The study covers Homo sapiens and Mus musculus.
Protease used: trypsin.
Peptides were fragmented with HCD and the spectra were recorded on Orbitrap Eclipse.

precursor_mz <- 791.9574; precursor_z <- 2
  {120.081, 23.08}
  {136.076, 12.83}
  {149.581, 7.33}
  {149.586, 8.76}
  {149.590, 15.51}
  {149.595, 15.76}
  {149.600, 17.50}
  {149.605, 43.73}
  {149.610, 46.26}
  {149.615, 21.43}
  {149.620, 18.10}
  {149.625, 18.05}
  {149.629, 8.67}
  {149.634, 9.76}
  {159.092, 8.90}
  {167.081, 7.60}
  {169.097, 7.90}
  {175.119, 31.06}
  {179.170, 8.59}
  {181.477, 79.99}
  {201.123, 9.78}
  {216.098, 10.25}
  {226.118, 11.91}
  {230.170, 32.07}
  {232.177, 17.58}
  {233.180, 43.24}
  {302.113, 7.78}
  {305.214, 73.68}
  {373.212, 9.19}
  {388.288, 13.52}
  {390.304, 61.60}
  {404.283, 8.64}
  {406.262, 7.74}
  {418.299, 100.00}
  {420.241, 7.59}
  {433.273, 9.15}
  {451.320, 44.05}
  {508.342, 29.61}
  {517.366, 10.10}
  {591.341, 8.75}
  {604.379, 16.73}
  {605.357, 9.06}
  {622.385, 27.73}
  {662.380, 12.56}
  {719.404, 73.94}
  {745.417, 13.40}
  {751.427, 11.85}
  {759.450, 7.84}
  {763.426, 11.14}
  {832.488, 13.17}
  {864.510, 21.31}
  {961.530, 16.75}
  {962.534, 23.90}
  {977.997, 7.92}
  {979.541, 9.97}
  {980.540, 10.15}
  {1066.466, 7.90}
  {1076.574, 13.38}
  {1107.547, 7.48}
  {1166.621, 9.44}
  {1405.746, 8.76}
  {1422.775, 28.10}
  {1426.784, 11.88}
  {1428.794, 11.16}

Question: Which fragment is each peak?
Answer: y1 +K(tmtpro) = 451.32 | y2 +G = 508.34 | y3 +N = 622.39 | y4 +E = 751.43 | y5 +L = 864.51 | y6 +D = 979.54 | b1 +(tmtpro)-L = 418.30 | b2 +W = 604.38 | b3 +D = 719.40 | b4 +L = 832.49 | b5 +E = 961.53 | y3-NH3 = 605.36 | a1 = 390.30 | imm W = 159.09 | tag ion = 305.21 | y6 iso1 = 980.54

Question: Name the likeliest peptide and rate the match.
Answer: (tmtpro)-LWDLENGK(tmtpro) (99%)

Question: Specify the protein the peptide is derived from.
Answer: Superkiller complex protein 8 (SKIC8, Q9GZS3, Homo sapiens), residues 90 to 97; the same sequence is also encoded elsewhere (other genes: 1).

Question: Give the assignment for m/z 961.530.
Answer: The ion observed at m/z 961.530 is b5. It represents the first 5 residues (LWDLE), charge 1+.

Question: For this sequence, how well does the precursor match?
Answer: m/z (calc) = 791.9579; error = -0.6 ppm.